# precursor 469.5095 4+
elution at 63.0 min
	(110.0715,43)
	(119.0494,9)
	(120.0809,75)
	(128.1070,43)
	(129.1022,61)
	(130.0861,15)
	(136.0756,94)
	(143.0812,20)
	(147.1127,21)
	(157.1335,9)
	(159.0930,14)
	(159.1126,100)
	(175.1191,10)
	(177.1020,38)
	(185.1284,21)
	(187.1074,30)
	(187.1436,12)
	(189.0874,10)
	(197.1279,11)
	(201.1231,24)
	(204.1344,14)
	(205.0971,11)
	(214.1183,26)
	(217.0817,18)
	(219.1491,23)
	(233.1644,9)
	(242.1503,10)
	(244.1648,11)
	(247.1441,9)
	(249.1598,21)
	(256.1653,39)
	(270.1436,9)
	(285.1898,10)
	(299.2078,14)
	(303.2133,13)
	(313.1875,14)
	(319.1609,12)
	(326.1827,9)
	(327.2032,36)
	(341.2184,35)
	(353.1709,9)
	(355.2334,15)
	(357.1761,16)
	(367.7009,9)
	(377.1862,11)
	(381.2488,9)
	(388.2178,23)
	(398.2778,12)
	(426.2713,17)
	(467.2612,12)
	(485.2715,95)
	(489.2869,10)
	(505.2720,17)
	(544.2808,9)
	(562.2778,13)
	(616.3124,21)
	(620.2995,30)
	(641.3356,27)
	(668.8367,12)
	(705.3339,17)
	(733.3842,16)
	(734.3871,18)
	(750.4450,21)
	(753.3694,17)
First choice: LAAAVLGGVEQIHMPPGSK - secure, 99%
Modified residues: none
Molecular formula: C83H139N23O24S
Calculated monoisotopic mass: 1874.0084 Da
Mass error: +0.3 ppm
Matched intensity: 42%
Bond coverage: 11 of 18
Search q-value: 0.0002
Peaks accounted for: [(110.0715, "immonium H"), (129.1022, "y1-H2O+"), (130.0861, "y1-NH3+"), (147.1127, "y1+"), (157.1335, "a2+"), (185.1284, "b2+"), (214.1183, "int. AAA"), (242.1503, "int. AAV"), (256.1653, "b3+"), (299.2078, "a4+"), (313.1875, "int. AAAV"), (327.2032, "b4+"), (341.2184, "int. AVLG"), (355.2334, "int. AAVL"), (357.1761, "int. VEQ"), (377.1862, "y7++"), (388.2178, "y4+"), (398.2778, "a5+"), (426.2713, "b5+"), (467.2612, "y5-H2O+"), (485.2715, "y5+"), (562.2778, "y10++"), (616.3124, "y6+"), (668.8367, "y13++"), (753.3694, "y7+")]

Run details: The sample was prepared from Drosophila melanogaster. The sample was digested using trypsin. Setup: Q Exactive, HCD.